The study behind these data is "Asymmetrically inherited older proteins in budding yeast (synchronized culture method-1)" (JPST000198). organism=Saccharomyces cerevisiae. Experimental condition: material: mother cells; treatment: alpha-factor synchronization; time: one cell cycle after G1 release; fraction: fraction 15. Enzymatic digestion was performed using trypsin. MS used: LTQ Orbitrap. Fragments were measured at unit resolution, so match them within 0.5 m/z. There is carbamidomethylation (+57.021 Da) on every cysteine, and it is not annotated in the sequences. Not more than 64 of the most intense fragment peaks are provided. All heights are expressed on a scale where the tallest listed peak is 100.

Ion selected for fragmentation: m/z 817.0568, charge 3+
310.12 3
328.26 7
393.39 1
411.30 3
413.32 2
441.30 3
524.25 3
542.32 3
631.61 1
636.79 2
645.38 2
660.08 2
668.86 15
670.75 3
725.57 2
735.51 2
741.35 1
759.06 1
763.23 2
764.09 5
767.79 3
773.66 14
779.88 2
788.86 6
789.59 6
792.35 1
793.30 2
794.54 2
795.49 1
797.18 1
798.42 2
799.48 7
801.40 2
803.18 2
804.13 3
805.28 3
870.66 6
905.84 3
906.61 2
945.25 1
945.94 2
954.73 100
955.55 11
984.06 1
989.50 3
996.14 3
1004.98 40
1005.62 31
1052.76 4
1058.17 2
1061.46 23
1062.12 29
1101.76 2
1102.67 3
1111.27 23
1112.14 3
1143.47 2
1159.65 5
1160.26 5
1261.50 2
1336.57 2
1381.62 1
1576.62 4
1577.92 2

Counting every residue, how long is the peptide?
Length: 22 residues.

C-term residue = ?
K, that is, lysine.

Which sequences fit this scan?
MPVITPAYPSMCATHNITESTK
Reliability: confident, 99%

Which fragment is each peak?
1576.62 y14+, 788.86 y14++, 870.66 y15++, 905.84 y16++, 954.73 y17++, 1004.98 y18++, 1061.46 y19++, 1111.27 y20++, 1159.65 y21++, 773.66 y21+++, 328.26 b3+, 441.30 b4+, 542.32 b5+, 779.88 y14-H2O++, 996.14 y18-H2O++, 310.12 b3-H2O+, 524.25 b5-H2O+

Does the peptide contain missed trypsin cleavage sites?
Count: 0.

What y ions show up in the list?
y14, y15, y16, y17, y18, y19, y20 and y21.

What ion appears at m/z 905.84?
m/z 905.84 is assigned as y16++, that is, the last 16 residues (AYPSMCATHNITESTK), charge 2+.

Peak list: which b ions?
b3, b4 and b5.